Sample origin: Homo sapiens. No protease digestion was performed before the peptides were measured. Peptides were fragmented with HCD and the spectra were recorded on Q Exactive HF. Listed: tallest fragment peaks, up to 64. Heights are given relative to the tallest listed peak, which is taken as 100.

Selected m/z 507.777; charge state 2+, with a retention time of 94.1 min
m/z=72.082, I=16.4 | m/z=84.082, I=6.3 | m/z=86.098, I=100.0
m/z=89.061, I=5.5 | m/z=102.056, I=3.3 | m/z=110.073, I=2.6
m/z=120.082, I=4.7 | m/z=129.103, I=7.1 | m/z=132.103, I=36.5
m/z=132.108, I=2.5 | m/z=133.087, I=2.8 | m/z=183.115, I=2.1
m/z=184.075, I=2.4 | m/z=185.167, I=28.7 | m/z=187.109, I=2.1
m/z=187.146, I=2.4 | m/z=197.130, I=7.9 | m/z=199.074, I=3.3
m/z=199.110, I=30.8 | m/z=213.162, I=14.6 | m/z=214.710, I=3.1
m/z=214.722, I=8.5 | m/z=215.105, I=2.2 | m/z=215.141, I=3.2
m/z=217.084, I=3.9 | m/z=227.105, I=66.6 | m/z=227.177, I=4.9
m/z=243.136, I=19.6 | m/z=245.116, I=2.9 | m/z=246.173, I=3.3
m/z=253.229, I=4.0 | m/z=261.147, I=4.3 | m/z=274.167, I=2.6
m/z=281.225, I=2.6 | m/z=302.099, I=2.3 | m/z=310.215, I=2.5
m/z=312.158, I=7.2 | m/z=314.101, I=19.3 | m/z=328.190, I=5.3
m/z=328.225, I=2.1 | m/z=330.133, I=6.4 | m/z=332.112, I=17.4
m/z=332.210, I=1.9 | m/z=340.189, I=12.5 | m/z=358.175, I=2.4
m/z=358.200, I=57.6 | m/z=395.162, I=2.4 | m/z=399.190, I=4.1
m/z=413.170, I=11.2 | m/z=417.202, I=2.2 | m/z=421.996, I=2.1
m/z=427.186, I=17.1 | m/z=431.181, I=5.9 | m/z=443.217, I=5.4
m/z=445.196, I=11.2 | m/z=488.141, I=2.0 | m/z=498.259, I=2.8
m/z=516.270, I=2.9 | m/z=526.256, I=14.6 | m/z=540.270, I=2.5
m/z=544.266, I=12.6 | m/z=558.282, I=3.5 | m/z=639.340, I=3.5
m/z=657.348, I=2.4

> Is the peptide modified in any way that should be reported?
No, nothing to report.

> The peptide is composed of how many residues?
Its length is 9 residues.

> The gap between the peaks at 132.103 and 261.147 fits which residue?
The spacing comes out at 129.044. That corresponds to glutamate (E), residue mass 129.043.

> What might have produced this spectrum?
IVDDTIPEI
Confidence: 0.99
Alternatives: none

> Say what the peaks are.
132.103: y1 | 261.147: y2 | 358.200: y3 | 213.162: b2 | 328.190: b3 | 443.217: b4 | 544.266: b5 | 657.348: b6 | 243.136: y2-H2O | 340.189: y3-H2O | 526.256: b5-H2O | 639.340: b6-H2O | 185.167: a2 | 516.270: a5 | 187.109: internal VD-CO | 187.146: internal TI-CO | 197.130: internal TI-H2O | 199.074: internal DT-H2O | 199.110: internal PE-CO | 215.105: internal VD | 215.141: internal TI | 217.084: internal DT | 227.105: internal PE | 314.101: internal DDT-H2O | 330.133: internal VDD | 332.112: internal DDT | 431.181: internal VDDT | 445.196: internal DDTI | 72.082: V immonium | 86.098: L/I immonium | 102.056: E immonium

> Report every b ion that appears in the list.
b2, b3, b4, b5 and b6.

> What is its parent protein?
Adhesion G-protein coupled receptor V1 (ADGRV1, Q8WXG9), residues 346 to 354.